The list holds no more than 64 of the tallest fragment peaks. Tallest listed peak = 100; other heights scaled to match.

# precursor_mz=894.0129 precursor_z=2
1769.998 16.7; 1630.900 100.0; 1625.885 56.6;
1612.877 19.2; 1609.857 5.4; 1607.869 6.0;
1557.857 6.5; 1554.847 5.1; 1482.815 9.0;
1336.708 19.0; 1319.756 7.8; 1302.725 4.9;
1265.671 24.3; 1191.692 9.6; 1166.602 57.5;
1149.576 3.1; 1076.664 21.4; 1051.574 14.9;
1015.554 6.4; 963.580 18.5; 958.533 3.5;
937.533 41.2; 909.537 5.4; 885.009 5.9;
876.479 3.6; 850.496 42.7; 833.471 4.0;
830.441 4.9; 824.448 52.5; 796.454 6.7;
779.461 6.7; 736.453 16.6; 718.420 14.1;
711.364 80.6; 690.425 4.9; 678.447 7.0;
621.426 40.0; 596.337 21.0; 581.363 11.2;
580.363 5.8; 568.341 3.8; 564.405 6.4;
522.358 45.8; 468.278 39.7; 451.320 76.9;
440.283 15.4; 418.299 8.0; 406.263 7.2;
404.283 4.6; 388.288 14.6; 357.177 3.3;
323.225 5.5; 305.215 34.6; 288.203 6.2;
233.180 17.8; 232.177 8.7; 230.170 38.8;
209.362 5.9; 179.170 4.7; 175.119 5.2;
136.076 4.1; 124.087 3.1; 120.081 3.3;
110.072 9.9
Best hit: [+304.2071]-YQDLINDVAK[+304.2071]
Match confidence: 99%
PTMs: a TMTpro tag on the N-terminus and a TMTpro tag on K10
Elemental formula: C68[13C]14H133N15[15N]4O24
Precursor mass error: -0.5 ppm
Intensity explained: 62%
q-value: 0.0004
Protein match: Ras GTPase-activating-like protein IQGAP1 isoform X1 (IQGAP1, A0A9F2WI77)
Taxon: Python bivittatus
Residues whose order the peaks leave open: none
Explained peaks: 711.364 = b3; 451.320 = y1; 1166.602 = b7; 824.448 = b4; 522.358 = y2; 850.496 = y5; 937.533 = b5; 621.426 = y3; 468.278 = b1; 305.215 = tag ion; 1265.671 = b8; 1076.664 = y7; 596.337 = b2; 1336.708 = b9; 963.580 = y6; 736.453 = y4; 440.283 = a1; 1051.574 = b6; 1191.692 = y8; 1319.756 = y9; 796.454 = a4; 885.009 = precursor-H2O²⁺; 909.537 = a5; 1302.725 = y9-NH3; 136.076 = Imm-Y; 833.471 = y5-NH3; 568.341 = a2; 357.177 = int(QDL); 1149.576 = b7-NH3

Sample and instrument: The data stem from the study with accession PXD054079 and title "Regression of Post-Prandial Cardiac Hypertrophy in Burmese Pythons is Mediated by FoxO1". Sampled organism(s): Python bivittatus. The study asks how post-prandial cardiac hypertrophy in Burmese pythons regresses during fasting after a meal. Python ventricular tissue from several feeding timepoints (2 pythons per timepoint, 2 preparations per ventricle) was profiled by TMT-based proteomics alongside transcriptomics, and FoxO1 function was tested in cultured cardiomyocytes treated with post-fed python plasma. Sample conditions: material: heart ventricle tissue; mixed: pooled feeding timepoints (TMT multiplex). Protease: trypsin. Which instrument? Q Exactive HF-X. The peak lists were processed by MaxQuant, which moves fragments of known charge to their 1+ m/z.